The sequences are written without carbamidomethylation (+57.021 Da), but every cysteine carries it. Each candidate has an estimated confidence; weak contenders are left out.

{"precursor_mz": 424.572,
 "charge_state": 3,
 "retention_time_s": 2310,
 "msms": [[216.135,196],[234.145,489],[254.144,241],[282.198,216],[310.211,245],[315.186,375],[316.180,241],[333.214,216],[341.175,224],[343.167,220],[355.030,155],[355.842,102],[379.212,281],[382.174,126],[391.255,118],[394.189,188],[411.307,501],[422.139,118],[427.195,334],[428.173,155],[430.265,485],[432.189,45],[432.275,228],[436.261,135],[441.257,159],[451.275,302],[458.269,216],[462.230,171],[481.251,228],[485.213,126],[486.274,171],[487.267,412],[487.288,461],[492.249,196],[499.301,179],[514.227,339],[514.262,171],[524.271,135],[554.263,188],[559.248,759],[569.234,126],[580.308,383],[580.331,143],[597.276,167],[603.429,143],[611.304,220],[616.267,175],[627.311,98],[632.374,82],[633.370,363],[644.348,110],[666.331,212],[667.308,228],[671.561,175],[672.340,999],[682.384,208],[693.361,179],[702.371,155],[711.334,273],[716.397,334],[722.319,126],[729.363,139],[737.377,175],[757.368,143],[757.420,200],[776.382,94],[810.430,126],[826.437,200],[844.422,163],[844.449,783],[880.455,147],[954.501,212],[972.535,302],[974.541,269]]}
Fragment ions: y2-18 (216.135); y2 (234.145); y3 (333.214); y4 (430.265); y5 (487.288); int WKED (559.248); b5 (672.340); y8-18 (826.437); y8 (844.449); y9 (972.535)
Possible peptides:
1. IWKEDIGPVSK (confidence 50%)
2. LWKEDIGPVSK (confidence 50%)
Observed mass: 1270.694 Da

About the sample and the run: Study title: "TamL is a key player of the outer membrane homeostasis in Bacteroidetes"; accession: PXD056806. Material from Flavobacterium johnsoniae was analysed. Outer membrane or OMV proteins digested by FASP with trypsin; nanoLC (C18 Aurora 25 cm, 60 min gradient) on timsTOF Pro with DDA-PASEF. Conditions of this sample: medium: CYE medium. Cleaved with trypsin. The mass spectrometer used for acquisition was timsTOF Pro.